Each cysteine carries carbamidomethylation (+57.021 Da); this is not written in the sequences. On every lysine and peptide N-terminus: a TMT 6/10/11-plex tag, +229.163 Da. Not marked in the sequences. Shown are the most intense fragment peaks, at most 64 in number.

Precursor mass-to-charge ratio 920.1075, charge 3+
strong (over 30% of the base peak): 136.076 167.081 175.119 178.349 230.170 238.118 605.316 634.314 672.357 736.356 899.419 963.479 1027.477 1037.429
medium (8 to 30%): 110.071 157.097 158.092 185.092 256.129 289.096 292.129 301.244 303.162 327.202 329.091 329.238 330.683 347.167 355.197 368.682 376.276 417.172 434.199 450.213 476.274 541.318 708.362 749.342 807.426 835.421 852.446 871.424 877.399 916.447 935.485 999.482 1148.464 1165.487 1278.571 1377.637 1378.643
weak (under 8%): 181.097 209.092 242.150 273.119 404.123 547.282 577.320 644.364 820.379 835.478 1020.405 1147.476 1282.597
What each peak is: y1 175.119 | y3 347.167 | y4 434.199 | y5 547.282 | y6 634.314 | y7 749.342 | y8 820.379 | y9 877.399 | y10 1037.429 | y11 1165.487 | y12 1278.571 | y13 1377.637 | b1 329.238 | b2 476.274 | b3 605.316 | b4 736.356 | b5 899.419 | b6 1027.477 | b9 1282.597 | y1-NH3 158.092 | y2-NH3 273.119 | y4-NH3 417.172 | y4-NH3(2+) 209.092 | y10-NH3 1020.405 | y11-H2O 1147.476 | y11-NH3 1148.464 | b3-CH4SO 541.318 | b4-CH4SO 672.357 | b5-CH4SO 835.421 | b6-CH4SO 963.479 | a1 301.244 | a3 577.320 | a4 708.362 | a5 871.424 | a6 999.482 | internal-PS-CO 157.097 | internal-PS-H2O 167.081 | internal-PS 185.092 | internal-PSA-H2O 238.118 | internal-LQ 242.150 | internal-PSA 256.129 | internal-QC 289.096 | internal-YQ 292.129 | internal-PSAV 355.197 | internal-CGAD 404.123 | imm Y 136.076 | tag ion 230.170 | y13 isotope 1378.643
Best candidate: VM(+15.99)EMYQPSAVVLQCGADSLSGDR, 0.99
Modified residues: oxidation on M2
Elemental formula: C112[13C]4H189N30[15N]O40S3
Precursor error: +1.2 ppm
Share of listed intensity explained: 85%
Bonds covered: 19 of 22
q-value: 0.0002

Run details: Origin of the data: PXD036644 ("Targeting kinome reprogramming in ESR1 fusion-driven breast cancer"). The study's record names Homo sapiens and Mus musculus. Conditions of this sample: material: patient-derived xenograft tumor; clinical group: ER-positive breast cancer; fraction: 04. Proteins were subjected to digestion with trypsin. Fragmentation by HCD; spectra measured on LTQ Orbitrap.